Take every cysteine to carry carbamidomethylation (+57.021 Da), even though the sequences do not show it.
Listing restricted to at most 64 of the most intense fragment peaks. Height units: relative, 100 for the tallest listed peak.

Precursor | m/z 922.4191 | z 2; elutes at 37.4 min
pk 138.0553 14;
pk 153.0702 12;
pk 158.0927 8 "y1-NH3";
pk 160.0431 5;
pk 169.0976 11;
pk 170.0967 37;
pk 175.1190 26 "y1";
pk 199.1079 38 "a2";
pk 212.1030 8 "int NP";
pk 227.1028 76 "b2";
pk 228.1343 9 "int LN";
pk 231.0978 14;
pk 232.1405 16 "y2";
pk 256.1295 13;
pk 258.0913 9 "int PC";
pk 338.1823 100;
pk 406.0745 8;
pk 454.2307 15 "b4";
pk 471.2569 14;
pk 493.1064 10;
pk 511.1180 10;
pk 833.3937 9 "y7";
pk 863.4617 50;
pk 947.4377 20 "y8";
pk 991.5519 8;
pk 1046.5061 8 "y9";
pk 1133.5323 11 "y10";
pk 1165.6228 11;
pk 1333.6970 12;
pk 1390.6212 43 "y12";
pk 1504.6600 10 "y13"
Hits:
1. PELNPCSVNAQCIEGR - highly likely, 90%
Modified residues: only the fixed ones
Precursor error: -6.3 ppm
Share of listed intensity explained: 48%
Protein: Thrombospondin-4 (THBS4, F7E0P3)
Position in protein: 427-442
Species: Equus caballus
Neutral mass: 1842.824 Da
Peptide ends: one end was not made by the enzyme
Order not fixed by the main ion series: P1-E2, P5-C6, A10-E14

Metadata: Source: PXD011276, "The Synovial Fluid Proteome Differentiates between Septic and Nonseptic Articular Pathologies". organism=Equus caballus. The protease here was trypsin. The experiment used Q Exactive as its mass spectrometer.